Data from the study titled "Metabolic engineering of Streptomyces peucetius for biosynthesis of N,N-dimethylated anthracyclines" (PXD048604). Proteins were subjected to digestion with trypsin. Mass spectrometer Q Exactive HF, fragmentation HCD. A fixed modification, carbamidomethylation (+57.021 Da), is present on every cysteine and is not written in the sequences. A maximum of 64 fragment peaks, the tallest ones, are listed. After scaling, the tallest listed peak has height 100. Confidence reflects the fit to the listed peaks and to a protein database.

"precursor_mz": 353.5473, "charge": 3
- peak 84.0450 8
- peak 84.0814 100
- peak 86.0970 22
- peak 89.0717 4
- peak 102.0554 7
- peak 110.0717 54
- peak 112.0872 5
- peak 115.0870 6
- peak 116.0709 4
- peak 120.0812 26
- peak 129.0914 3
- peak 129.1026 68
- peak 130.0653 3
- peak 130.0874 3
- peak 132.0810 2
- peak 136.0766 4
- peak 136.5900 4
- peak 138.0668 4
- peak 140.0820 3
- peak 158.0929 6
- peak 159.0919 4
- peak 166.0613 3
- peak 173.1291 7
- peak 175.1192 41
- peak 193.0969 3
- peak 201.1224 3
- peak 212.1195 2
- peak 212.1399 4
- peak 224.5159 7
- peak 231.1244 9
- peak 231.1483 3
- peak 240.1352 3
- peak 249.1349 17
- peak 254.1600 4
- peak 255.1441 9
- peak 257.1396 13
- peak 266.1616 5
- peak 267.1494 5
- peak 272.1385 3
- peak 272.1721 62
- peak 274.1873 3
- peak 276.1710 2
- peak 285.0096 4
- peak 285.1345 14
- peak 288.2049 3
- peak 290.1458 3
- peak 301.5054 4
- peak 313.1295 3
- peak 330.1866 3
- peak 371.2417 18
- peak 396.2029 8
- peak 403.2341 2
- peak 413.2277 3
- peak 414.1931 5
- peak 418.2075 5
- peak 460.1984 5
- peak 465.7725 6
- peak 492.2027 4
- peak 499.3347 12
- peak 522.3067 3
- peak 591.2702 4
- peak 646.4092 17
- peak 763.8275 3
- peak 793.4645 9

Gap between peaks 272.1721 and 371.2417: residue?
The gap comes to 99.0696. The residue that fits is valine (V), residue mass 99.0684.

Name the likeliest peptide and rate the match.
KHFFKVPR
Assignment confidence: very high, 99%

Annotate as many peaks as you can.
immonium K-NH3 at 84.0814, y2 at 272.1721, immonium H at 110.0717, y1 at 175.1192, immonium F at 120.0812, y3 at 371.2417, b2-NH3 at 249.1349, y5 at 646.4092, int HF at 285.1345, int HF-CO at 257.1396, y4 at 499.3347, y2-NH3 at 255.1441, y6 at 793.4645, b3-NH3 at 396.2029, y1-NH3 at 158.0929, y7++ at 465.7725, immonium R-NH3 at 112.0872, b2 at 266.1616, y2++ at 136.5900, y2-H2O at 254.1600, b4-NH3++ at 272.1385, int FFKV at 522.3067, b3 at 413.2277, int FK at 276.1710